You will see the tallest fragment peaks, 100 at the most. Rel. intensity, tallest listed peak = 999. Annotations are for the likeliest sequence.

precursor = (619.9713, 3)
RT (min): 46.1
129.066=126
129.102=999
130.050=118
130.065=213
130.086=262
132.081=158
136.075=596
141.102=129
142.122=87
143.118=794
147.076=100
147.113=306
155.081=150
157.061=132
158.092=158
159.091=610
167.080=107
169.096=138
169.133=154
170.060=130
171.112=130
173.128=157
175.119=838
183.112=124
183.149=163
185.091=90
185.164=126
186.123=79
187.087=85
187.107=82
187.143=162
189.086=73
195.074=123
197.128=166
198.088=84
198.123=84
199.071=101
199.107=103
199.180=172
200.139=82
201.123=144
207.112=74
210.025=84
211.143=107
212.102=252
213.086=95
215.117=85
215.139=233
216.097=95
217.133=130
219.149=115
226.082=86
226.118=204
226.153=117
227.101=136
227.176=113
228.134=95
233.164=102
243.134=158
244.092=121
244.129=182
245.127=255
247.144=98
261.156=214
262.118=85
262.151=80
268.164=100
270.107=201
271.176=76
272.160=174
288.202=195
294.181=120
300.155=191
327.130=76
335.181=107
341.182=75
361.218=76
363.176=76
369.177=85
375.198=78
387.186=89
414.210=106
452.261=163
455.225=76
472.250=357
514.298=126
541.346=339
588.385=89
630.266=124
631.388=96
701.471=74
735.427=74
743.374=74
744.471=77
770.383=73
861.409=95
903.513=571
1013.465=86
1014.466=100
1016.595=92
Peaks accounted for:
129.102 y1-H2O+
143.118 a1+
159.091 imm W
472.250 y4+
147.113 y1+
130.086 y1-NH3+
261.156 y2+
300.155 b2+
244.129 y2-NH3+
272.160 a2+
171.112 b1+
630.266 b6+
244.092 int EGG
228.134 int GGL
387.186 b3+
226.082 int EGG-H2O
369.177 b3-H2O+
375.198 y3+
455.225 y4-NH3+
Best hit: [+57.0215]-IESEGGLIETWNPNNK
Posterior probability: 90%
Other contenders: none found
PTMs: carbamidomethylation on the N-terminus; Monoisotopic mass: 1856.8905 Da; Mass error: +0.9 ppm; Share of listed intensity explained: 30%; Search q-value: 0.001; Neutral mass: 1856.892 Da

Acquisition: Protease: trypsin. Fragmentation | HCD.